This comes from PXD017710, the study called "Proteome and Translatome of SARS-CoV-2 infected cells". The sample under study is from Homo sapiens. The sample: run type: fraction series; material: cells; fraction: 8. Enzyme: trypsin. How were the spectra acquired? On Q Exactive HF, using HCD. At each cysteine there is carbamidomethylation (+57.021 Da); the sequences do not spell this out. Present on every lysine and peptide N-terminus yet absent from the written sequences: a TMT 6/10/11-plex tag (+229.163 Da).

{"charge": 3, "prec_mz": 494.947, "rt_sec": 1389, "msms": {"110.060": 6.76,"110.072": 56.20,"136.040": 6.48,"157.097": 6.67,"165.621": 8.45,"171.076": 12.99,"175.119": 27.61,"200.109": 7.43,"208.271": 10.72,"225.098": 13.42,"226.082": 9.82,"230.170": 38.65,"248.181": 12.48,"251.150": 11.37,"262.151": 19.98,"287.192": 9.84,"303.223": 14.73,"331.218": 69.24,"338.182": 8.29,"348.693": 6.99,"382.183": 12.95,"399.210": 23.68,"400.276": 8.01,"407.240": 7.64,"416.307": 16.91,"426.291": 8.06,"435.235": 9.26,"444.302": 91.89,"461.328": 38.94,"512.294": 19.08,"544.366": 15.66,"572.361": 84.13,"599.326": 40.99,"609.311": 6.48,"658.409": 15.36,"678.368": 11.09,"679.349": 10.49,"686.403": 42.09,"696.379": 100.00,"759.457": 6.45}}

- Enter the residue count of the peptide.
  11 residues in total.

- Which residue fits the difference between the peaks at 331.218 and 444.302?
  That is a gap of 113.084, so it matches leucine or isoleucine (L/I) (residue mass 113.084).

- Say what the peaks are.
  y1 175.119; y2 262.151; y3 399.210; y3^2 200.109; y4 512.294; y5 599.326; y6 696.379; y6^2 348.693; b1 331.218; b2 444.302; b3 572.361; b4 686.403; y3-NH3 382.183; y6-H2O 678.368; y6-NH3 679.349; b2-H2O 426.291; a1 303.223; a2 416.307; a3 544.366; a4 658.409; internal-HS 225.098; internal-LH 251.150; internal-SLH 338.182; internal-PSLH 435.235; Imm-H 110.072; cleaved tag 230.170

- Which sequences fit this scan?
  1) TLQNTPSLHSR (prob. 99%)

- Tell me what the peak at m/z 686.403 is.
  Peak m/z 686.403 -> b4: the first 4 residues (TLQN), charge 1+.